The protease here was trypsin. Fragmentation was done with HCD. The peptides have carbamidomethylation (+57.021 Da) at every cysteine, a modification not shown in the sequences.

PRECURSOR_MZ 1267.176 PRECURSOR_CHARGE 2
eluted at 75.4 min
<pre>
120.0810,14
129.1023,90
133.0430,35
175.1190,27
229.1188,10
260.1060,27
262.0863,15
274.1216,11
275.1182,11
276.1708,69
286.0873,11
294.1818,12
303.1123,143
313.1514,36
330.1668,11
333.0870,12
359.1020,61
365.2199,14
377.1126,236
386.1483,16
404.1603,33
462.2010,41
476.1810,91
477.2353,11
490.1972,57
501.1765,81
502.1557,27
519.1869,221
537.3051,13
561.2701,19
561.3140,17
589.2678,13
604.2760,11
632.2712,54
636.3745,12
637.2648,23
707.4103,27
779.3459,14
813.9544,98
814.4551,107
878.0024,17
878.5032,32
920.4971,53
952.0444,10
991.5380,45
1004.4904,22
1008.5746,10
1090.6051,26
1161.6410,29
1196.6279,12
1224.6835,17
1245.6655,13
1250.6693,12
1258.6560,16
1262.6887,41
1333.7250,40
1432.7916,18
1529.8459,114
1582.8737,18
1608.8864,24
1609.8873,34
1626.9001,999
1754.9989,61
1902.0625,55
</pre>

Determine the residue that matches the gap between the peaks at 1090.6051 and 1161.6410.
It works out to 71.0359, which fits alanine (A) (residue mass 71.0371).

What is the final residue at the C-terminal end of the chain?
R = arginine.

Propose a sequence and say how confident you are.
[Carbamyl]-VCTDIFKPPVATAVAPYVSWIR (0.90)

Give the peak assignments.
1626.9001 = y15, 377.1126 = CTD internal, 519.1869 = b4, 303.1123 = b2, 1529.8459 = y14, 814.4551 = y15++ iso1, 813.9544 = y15++, 501.1765 = b4-H2O, 276.1708 = FK internal, 1754.9989 = y16, 359.1020 = CTD-H2O internal, 490.1972 = CTDI internal, 1902.0625 = y17, 632.2712 = b5, 920.4971 = y7, 991.5380 = y8, 1262.6887 = y11, 1333.7250 = y12, 133.0430 = Imm-C(cam), 1609.8873 = y15-NH3, 404.1603 = b3, 878.5032 = y16++ iso1, 1161.6410 = y10, 175.1190 = y1, 1090.6051 = y9, 1608.8864 = y15-H2O, 1004.4904 = b8, 1432.7916 = y13, 878.0024 = y16++, 561.3140 = y4, 1258.6560 = parent-NH3++, 386.1483 = b3-H2O, 262.0863 = CT internal, 120.0810 = Imm-F, 365.2199 = PPVA internal, 779.3459 = b6, 537.3051 = PPVATA internal, 1245.6655 = y11-NH3, 294.1818 = PPV internal, 275.1182 = a2, 604.2760 = a5, 330.1668 = TDI internal, 477.2353 = TDIF internal, 229.1188 = DI internal